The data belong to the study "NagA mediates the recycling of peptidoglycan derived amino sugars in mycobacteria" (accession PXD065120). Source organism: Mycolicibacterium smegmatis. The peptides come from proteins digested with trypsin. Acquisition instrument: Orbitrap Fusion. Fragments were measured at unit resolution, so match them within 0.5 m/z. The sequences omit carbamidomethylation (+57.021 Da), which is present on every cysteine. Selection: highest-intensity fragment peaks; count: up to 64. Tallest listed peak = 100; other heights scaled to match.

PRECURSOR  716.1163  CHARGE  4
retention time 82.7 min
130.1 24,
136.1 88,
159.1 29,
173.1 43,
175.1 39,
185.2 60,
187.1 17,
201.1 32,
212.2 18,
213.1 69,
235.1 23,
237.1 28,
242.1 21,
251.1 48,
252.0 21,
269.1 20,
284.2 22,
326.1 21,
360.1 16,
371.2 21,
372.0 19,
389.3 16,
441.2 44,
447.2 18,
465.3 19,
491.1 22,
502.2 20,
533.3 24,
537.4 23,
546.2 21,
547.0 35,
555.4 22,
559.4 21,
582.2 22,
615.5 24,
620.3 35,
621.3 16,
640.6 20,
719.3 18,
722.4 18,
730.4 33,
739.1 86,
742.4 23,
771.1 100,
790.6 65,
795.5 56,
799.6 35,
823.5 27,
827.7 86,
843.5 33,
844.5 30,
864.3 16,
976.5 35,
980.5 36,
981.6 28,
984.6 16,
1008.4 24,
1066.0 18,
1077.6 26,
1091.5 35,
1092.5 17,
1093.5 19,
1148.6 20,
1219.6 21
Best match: VHLDQETGQTVIGGM(ox)GELHLDILVDR
Chance of being right: 0.99
PTMs: oxidation on M15; Calculated monoisotopic mass: 2860.4389 Da; Mass error: -1.0 ppm; Backbone bonds with an ion: 19 of 25; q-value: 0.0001; Protein: Elongation factor G (fusA, A4ZHU4); Residues: 444-469; Organism: Mycolicibacterium smegmatis; Neutral mass: 2860.436 Da
Assigned peaks: 771.1 is y14++ | 827.7 is y15++ | 441.2 is b8++ | 175.1 is y1 | 980.5 is y8 | 1091.5 is b10-H2O | 843.5 is y7 | 730.4 is y6 | 237.1 is b2 | 981.6 is y8 isotope | 823.5 is b7 | 615.5 is y5 | 1008.4 is b9 | 742.4 is y13++ | 491.1 is y8++ | 555.4 is b10++ | 371.2 is y3-H2O | 640.6 is y11++ | 502.2 is y4 | 1093.5 is y9 | 465.3 is b4 | 722.4 is b6 | 447.2 is b4-H2O | 389.3 is y3